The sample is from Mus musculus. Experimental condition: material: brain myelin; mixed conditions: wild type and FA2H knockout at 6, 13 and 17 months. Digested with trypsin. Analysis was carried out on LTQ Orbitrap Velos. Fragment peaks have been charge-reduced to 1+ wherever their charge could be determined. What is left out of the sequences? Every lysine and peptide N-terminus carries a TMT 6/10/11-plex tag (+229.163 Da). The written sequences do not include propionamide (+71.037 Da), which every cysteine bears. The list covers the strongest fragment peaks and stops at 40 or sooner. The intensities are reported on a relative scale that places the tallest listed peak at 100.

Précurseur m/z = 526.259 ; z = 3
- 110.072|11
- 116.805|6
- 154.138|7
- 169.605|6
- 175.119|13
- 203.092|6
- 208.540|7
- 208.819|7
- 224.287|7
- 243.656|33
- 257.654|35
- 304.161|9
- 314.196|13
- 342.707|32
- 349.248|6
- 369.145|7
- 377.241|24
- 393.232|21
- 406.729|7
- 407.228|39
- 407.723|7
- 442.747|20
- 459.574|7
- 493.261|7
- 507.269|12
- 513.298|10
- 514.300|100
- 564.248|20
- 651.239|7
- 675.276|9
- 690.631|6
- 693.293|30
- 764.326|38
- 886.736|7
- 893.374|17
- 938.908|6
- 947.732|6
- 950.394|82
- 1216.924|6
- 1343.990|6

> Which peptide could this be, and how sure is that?
FHLGEAEMEER
ID confidence: 99%

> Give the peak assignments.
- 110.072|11 [imm(H)]
- 116.805|6 [?]
- 154.138|7 [?]
- 169.605|6 [?]
- 175.119|13 [y1]
- 203.092|6 [?]
- 208.540|7 [?]
- 208.819|7 [?]
- 224.287|7 [?]
- 243.656|33 [?]
- 257.654|35 [b2++]
- 304.161|9 [y2]
- 314.196|13 [b3++]
- 342.707|32 [b4++]
- 349.248|6 [a1]
- 369.145|7 [?]
- 377.241|24 [b1]
- 393.232|21 [?]
- 406.729|7 [?]
- 407.228|39 [b5++]
- 407.723|7 [?]
- 442.747|20 [b6++]
- 459.574|7 [?]
- 493.261|7 [?]
- 507.269|12 [b7++]
- 513.298|10 [?]
- 514.300|100 [b2]
- 564.248|20 [y4]
- 651.239|7 [?]
- 675.276|9 [y5-H2O]
- 690.631|6 [?]
- 693.293|30 [y5]
- 764.326|38 [y6]
- 886.736|7 [?]
- 893.374|17 [y7]
- 938.908|6 [?]
- 947.732|6 [?]
- 950.394|82 [y8]
- 1216.924|6 [?]
- 1343.990|6 [?]

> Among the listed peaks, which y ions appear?
y1, y2, y4, y5, y6, y7 and y8.

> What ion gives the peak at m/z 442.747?
m/z 442.747 is due to b6++, that is, the first 6 residues (FHLGEA), charge 2+.

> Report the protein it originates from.
LanC-like protein 2 (Lancl2, Q9JJK2), residues 11 to 21.

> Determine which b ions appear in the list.
b1, b2, b3, b4, b5, b6 and b7.